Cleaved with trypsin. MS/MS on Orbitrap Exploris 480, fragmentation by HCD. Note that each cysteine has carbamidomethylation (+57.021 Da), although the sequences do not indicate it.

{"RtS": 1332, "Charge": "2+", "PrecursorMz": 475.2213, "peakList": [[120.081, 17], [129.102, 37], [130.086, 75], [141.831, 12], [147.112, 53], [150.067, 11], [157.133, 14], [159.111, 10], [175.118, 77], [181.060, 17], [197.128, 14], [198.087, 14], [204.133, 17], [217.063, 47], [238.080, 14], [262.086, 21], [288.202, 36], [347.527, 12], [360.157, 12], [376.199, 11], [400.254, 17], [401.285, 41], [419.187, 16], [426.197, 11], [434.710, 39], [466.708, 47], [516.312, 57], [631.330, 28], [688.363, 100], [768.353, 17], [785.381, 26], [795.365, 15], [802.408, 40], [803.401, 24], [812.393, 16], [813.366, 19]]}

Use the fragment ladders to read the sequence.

Precursor m/z = 475.2213, charge = 2+, neutral mass = 948.428 Da.

Reading from the C-terminal end, the y series starts at water plus a proton (19.018):
y1 175.118: +156.100 = R
y2 288.202: +113.084 = L/I
y3 401.285: +113.083 = L/I
y4 516.312: +115.027 = D
y5 631.330: +115.018 = D
y6 688.363: +57.033 = G
y7 802.408: +114.045 = N
End of the y ladder to MH+: 147.03 = M(+15.99)

M(ox)NGDDLLR is the matched peptide, and its calculated mass is 948.433 Da. The masses do not tell L from I, so that choice is not read from the ladders.

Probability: 0.90
Peak identities: 175.118 (y1) | 288.202 (y2) | 401.285 (y3) | 516.312 (y4) | 631.330 (y5) | 688.363 (y6) | 802.408 (y7) | 262.086 (b2) | 785.381 (y7-NH3) | 198.087 (b2-CH4SO) | 466.708 (p-NH3^2)